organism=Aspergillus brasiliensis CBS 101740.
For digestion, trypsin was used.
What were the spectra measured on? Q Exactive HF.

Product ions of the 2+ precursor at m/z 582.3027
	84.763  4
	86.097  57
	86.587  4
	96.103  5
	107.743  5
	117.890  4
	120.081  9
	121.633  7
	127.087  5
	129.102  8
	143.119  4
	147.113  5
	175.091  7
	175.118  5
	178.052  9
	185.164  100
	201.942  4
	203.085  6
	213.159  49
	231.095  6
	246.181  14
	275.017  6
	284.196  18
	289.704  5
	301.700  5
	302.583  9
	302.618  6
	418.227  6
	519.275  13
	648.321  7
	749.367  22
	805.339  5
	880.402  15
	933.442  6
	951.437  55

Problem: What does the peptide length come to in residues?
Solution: 11 amino acid residues.

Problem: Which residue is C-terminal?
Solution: The residue is lysine (K).

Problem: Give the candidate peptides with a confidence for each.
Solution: LVAMTETGDVK (confident, 99%)

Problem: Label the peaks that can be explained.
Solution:
147.113: y1
246.181: y2
418.227: y4
519.275: y5
648.321: y6
749.367: y7
880.402: y8
951.437: y9
213.159: b2
284.196: b3
129.102: y1-18
933.442: y9-18
185.164: a2
175.091: AM-28 internal
203.085: AM internal
231.095: TE internal
86.097: immonium L/I

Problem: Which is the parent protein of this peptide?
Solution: Translation initiation factor 5A-like N-terminal domain-containing protein (ASPBRDRAFT_29489, A0A1L9ULJ6), residues 478 to 488.

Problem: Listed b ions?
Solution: b2 and b3.

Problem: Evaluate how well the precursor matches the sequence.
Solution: The error is +0.4 ppm relative to the theoretical m/z of 582.3025.

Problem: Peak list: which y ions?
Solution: y1, y2, y4, y5, y6, y7, y8 and y9.